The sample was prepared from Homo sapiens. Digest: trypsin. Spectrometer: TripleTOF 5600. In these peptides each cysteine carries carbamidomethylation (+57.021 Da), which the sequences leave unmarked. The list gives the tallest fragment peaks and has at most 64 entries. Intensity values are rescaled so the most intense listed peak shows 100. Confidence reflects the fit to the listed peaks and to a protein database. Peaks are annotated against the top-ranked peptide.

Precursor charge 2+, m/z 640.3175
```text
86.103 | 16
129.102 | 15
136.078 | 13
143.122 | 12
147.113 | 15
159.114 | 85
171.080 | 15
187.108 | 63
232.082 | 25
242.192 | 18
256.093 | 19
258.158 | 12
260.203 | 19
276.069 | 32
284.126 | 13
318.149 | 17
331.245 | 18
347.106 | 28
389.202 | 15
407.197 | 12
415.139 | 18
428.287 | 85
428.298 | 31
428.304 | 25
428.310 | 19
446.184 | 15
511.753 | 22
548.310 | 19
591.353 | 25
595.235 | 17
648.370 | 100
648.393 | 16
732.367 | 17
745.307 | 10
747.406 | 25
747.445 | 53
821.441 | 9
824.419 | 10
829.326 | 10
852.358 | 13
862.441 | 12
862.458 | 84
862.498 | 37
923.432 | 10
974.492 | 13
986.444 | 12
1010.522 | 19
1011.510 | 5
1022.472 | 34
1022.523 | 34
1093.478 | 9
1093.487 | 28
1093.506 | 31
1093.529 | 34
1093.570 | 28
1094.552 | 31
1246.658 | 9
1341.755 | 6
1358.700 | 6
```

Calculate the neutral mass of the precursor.
1278.620 Da, where the mass equals 2 times (m/z − 1.00728).

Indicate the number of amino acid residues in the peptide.
Peptide length = 12 residues.

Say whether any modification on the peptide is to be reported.
None to report.

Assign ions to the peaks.
648.37: y(6), 159.11: a(2), 428.29: y(4), 862.46: y(8), 187.11: b(2), 747.45: y(7), 1093.53: y(10), 591.35: y(5), 511.75: y(9) 2+, 129.10: y(1)-H2O, 147.11: y(1), 136.08: imm(Y), 852.36: b(8)

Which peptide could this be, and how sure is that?
SVACDVGYPALK 99%

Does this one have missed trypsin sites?
None were missed.

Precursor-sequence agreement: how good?
From the calculated m/z, 640.3212, an error of -5.8 ppm follows.

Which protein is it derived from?
Integrin alpha-2 (ITGA2, P17301), residues 873 to 884.

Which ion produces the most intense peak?
Peak at m/z 648.370, assigned y(6): the last 6 residues (GYPALK), charge 1+.